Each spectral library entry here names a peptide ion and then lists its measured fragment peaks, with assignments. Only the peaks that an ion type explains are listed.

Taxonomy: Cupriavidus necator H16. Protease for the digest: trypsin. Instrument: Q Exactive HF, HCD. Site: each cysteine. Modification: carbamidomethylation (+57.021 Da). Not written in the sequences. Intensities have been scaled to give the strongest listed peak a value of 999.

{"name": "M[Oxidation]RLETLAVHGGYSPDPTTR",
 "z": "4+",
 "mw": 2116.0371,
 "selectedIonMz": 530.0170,
 "peaks": [[1067.565, 23, "b(9)"], [1003.572, 16, "b(9)-CH4SO"], [930.508, 186, "b(8)"], [902.518, 37, "a(8)"], [866.508, 55, "b(8)-CH4SO"], [831.441, 77, "b(7)"], [822.396, 93, "b(15)++"], [767.443, 15, "b(7)-CH4SO"], [760.405, 30, "b(6)"], [716.356, 345, "b(13)++"], [707.351, 455, "b(13)-H2O++"], [686.346, 50, "y(6)"], [672.840, 227, "b(12)++"], [647.315, 39, "b(5)"], [591.308, 161, "b(11)++"], [589.294, 69, "y(5)"], [571.285, 16, "y(5)-H2O"], [562.798, 72, "b(10)++"], [546.270, 28, "b(4)"], [534.287, 100, "b(9)++"], [474.267, 999, "y(4)"], [457.242, 35, "y(4)-NH3"], [456.256, 130, "y(4)-H2O"], [415.173, 16, "internal-HGGY"], [377.214, 157, "y(3)"], [343.677, 77, "y(6)++"], [300.119, 36, "internal-SPD"], [276.167, 42, "y(2)"], [237.637, 323, "y(4)++"], [213.087, 285, "internal-PD"], [195.088, 23, "internal-HG"], [185.092, 74, "internal-SP"], [175.119, 86, "y(1)"], [171.113, 28, "internal-AV"], [158.092, 17, "y(1)-NH3"]]}
Posterior probability: 99%

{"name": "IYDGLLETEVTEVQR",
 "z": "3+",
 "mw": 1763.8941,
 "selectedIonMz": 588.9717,
 "peaks": [[1185.612, 65, "y(10)-H2O"], [1090.537, 89, "y(9)"], [1072.528, 95, "y(9)-H2O"], [1016.495, 44, "b(9)-H2O"], [961.496, 175, "y(8)"], [887.452, 72, "b(8)-H2O"], [860.448, 178, "y(7)"], [804.415, 60, "b(7)"], [731.405, 569, "y(6)"], [675.373, 82, "b(6)"], [632.336, 999, "y(5)"], [562.288, 141, "b(5)"], [534.293, 90, "a(5)"], [531.289, 339, "y(4)"], [449.203, 117, "b(4)"], [421.208, 58, "a(4)"], [402.246, 305, "y(3)"], [399.224, 134, "internal-DGLL"], [336.119, 84, "internal-YDG"], [330.166, 41, "internal-TEV"], [316.672, 41, "y(5)++"], [312.155, 43, "internal-TEV-H2O"], [303.177, 121, "y(2)"], [286.138, 160, "internal-DGL"], [284.197, 55, "internal-GLL"], [277.155, 74, "b(2)"], [249.160, 268, "a(2)"], [243.134, 71, "internal-LE"], [231.098, 178, "internal-ET"], [227.175, 48, "internal-LL"], [215.139, 71, "internal-LE-CO"], [213.087, 105, "internal-ET-H2O"], [203.103, 98, "internal-ET-CO"], [201.124, 99, "internal-VT"], [199.181, 54, "internal-LL-CO"], [183.113, 48, "internal-VT-H2O"], [175.119, 249, "y(1)"], [173.129, 50, "internal-VT-CO"], [171.113, 70, "internal-GL"], [143.118, 158, "internal-GL-CO"], [136.076, 384, "immonium Y"]]}
Posterior probability: 99%